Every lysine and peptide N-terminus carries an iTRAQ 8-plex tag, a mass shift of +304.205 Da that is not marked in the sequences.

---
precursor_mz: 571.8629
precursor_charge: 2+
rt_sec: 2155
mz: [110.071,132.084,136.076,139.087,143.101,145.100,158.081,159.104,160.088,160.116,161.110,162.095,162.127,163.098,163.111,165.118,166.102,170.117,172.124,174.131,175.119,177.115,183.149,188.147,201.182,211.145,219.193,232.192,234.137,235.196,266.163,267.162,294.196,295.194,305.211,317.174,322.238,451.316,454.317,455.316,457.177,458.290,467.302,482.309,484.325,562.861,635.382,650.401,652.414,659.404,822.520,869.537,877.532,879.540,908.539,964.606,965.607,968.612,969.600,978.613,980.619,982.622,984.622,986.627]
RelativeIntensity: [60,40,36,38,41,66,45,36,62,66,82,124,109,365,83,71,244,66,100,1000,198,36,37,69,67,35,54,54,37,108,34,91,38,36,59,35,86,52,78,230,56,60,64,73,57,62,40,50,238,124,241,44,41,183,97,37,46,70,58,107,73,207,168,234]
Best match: not identified

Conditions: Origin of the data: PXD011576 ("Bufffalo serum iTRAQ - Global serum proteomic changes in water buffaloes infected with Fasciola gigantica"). Species: Bos taurus. The proteins underwent trypsin digestion. Instrument = LTQ Orbitrap; fragmentation = HCD.